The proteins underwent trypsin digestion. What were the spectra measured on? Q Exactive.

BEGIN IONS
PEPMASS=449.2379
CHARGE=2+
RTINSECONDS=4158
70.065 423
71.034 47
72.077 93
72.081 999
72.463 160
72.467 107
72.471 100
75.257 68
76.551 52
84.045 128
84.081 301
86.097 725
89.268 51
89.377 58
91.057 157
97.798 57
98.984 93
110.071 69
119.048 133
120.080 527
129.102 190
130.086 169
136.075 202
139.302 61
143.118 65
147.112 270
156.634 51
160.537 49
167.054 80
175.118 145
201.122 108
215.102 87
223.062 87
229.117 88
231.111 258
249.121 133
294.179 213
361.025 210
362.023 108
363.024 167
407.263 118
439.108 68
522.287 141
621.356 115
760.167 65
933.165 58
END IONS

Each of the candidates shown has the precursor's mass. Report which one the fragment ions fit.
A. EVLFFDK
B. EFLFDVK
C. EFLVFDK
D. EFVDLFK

Final answer: D, EFVDLFK. b and y ions with a match: 2 for A, 2 for B, 2 for C and 5 for D.

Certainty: almost certain
Peaks accounted for: y1 +K (147.11); y2 +F (294.18); y3 +L (407.26); y4 +D (522.29); y5 +V (621.36); y1-H2O (129.10); y1-NH3 (130.09); a2 (249.12); int. DL-CO (201.12); int. VD (215.10); int. DL (229.12); immonium V (72.08); immonium E-H2O (84.05); immonium K-NH3 (84.08); immonium L/I (86.10); immonium F (120.08)